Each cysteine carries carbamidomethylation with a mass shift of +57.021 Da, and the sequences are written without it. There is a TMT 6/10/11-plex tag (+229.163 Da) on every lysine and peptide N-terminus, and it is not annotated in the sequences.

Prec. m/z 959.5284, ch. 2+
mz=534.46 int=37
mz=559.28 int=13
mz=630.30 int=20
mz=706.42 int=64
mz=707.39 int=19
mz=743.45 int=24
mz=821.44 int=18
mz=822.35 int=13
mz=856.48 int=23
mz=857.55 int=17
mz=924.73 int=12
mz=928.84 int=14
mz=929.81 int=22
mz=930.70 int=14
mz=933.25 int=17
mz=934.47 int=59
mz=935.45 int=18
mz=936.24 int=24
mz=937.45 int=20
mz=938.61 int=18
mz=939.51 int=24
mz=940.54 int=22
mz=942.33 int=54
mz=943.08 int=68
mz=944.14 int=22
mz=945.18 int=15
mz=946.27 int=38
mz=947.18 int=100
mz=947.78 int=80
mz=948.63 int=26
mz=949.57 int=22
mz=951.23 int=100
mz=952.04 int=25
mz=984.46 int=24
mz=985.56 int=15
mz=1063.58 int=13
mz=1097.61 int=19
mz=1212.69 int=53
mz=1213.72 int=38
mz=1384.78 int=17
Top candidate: EAEALLQLN[+0.9840]GDFLVR (confidence 99%)
Elemental formula: C83[13C]4H141N20[15N]O27
Calculated monoisotopic mass: 1917.0410 Da
Precursor error: +0.6 ppm
Share of listed intensity explained: 38%
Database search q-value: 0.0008
From protein: SHC-transforming protein 1 (SHC1, P29353)
Residues: 497-511
Organism: Homo sapiens
Peak assignments: 706.42 (y6+) | 934.47 (y8+) | 1212.69 (b9+) | 1213.72 (b9+ isotope) | 534.46 (y4+) | 984.46 (b7+) | 743.45 (b5+) | 856.48 (b6+) | 630.30 (b4+) | 707.39 (y6+ isotope) | 1097.61 (b8+) | 821.44 (y7+) | 935.45 (y8+ isotope) | 1384.78 (b11+) | 857.55 (b6+ isotope) | 985.56 (b7+ isotope) | 559.28 (b3+)

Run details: organism=Homo sapiens. Sample details: material: GFP-trap pulldown from cultured cells; treatment: GFP-trap pull-down; method: TMT 10plex, high-pH fractionated, SPS-MS3, Proteome Discoverer result file. For digestion, trypsin was used. The technique used to fragment the peptides was CID. Expect fragment mass errors of up to 0.5 m/z.